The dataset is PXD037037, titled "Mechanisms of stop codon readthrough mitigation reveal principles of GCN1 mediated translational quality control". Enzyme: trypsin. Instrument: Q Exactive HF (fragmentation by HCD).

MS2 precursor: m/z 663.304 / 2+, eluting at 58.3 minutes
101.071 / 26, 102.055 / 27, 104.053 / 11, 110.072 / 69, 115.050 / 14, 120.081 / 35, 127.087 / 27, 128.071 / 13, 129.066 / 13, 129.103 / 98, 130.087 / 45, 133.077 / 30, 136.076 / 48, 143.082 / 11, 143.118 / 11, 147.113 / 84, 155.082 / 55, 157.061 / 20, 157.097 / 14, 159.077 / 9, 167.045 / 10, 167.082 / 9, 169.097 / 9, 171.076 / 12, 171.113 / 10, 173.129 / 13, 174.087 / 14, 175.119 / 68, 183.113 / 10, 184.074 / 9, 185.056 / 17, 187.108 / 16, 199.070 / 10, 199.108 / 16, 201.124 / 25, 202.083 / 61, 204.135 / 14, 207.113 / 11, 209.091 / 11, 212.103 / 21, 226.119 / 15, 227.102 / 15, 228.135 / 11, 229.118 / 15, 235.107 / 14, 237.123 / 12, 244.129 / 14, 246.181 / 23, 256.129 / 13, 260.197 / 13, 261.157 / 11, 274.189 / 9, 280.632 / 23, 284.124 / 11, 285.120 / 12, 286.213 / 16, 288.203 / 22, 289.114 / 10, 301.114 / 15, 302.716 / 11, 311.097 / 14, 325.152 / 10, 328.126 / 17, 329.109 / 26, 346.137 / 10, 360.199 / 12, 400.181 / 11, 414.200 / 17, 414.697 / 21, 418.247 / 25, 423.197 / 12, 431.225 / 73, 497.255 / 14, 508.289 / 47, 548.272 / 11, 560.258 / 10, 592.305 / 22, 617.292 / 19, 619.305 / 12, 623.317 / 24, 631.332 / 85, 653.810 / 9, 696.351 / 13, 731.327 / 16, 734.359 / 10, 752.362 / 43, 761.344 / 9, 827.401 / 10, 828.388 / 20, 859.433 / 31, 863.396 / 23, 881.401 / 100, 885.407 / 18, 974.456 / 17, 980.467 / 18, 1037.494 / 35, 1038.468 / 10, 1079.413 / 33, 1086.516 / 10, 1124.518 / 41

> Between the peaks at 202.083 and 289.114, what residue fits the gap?
A difference of 87.031 is observed; it matches serine (S), residue mass 87.032.

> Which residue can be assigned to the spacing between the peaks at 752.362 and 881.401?
The interval measures 129.039 and matches glutamate (E), residue mass 129.043.

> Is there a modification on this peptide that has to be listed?
No reportable modification.

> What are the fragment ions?
102.055 (immonium E) | 120.081 (immonium F) | 174.087 (a2) | 175.119 (y1) | 184.074 (b2-H2O) | 185.056 (b2-NH3) | 202.083 (b2) | 226.119 (internal SGV-H2O) | 244.129 (internal SGV) | 274.189 (y2) | 289.114 (b3) | 328.126 (b4-H2O) | 329.109 (b4-NH3) | 346.137 (b4) | 508.289 (y4) | 623.317 (y5) | 752.362 (y6) | 863.396 (y7-H2O) | 881.401 (y7) | 980.467 (y8) | 1037.494 (y9) | 1124.518 (y10)

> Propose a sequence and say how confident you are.
SNSGVEEDSFVR
Certainty: high, 99%

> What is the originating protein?
DUF389 domain membrane protein (CELE_K06A5.2, O44551, Caenorhabditis elegans), residues 87 to 98.

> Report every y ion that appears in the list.
y1, y2, y4, y5, y6, y7, y8, y9 and y10.